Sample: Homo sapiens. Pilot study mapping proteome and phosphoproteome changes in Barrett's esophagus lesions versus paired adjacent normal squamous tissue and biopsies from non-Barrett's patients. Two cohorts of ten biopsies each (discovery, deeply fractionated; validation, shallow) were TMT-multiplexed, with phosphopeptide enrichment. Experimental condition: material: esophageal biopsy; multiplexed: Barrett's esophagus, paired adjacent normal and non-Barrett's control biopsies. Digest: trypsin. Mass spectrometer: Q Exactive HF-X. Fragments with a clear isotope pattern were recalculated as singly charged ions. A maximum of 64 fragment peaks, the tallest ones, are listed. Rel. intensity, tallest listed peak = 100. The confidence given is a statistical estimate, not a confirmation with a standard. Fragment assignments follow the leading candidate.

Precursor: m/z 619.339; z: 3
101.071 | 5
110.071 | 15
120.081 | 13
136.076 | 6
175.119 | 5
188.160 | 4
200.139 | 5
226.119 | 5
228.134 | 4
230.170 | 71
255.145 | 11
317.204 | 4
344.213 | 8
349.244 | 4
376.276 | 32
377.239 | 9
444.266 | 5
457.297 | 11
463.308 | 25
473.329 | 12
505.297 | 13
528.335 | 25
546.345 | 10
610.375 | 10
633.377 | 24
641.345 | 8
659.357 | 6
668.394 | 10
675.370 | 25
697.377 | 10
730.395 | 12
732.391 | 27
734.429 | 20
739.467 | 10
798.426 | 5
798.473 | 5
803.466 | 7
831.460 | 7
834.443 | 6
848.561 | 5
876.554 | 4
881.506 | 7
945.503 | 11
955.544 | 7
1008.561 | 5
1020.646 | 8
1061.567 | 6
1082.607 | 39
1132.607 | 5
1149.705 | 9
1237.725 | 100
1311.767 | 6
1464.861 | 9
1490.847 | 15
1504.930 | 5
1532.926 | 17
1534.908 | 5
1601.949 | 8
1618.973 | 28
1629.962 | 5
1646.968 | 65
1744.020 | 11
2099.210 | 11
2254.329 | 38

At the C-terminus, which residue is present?
K, that is, lysine.

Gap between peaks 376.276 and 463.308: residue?
Taking the difference yields 87.032, in agreement with serine (S), residue mass 87.032.

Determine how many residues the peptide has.
A total of 13 residues.

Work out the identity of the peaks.
376.276 [y1]; 463.308 [y2]; 697.377 [y4]; 798.426 [y5]; 344.213 [b1]; 457.297 [b2]; 528.335 [b3]; 675.370 [b4]; 732.391 [b5]; 831.460 [b6]; 945.503 [b7]; 546.345 [y3-CH4SO]; 633.377 [y4-CH4SO]; 734.429 [y5-CH4SO]; 668.394 [b5-CH4SO]; 881.506 [b7-CH4SO]; 803.466 [a6]; 230.170 [intact tag]

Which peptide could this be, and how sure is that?
[TMT6plex]-NLAM[Oxidation]GVNLTSM[Oxidation]SK[TMT6plex] (confidence 0.99)